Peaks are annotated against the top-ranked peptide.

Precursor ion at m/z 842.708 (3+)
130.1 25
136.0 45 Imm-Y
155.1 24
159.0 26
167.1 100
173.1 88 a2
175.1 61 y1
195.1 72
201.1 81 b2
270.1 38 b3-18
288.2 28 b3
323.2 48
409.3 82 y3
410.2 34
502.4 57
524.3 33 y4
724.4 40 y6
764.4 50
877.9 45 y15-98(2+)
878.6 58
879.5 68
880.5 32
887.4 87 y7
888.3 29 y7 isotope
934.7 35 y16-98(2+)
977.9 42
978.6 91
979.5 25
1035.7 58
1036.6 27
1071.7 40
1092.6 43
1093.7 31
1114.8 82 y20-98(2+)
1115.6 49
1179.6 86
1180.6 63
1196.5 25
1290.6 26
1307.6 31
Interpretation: AESADSLGS(ph)EDRDLLYSIDAYR, 95%
PTMs: phosphorylation on S9
Matched intensity: 39%
Backbone bonds with an ion: 7 of 21
From protein: Anillin (Anln, Q8K298)
Residues: 651-672
Taxon: Mus musculus
Precursor neutral mass: 2525.102 Da

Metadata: The material is from Mus musculus. Instrument = Orbitrap Fusion Lumos. MS2 resolution: low (0.5 m/z tolerance).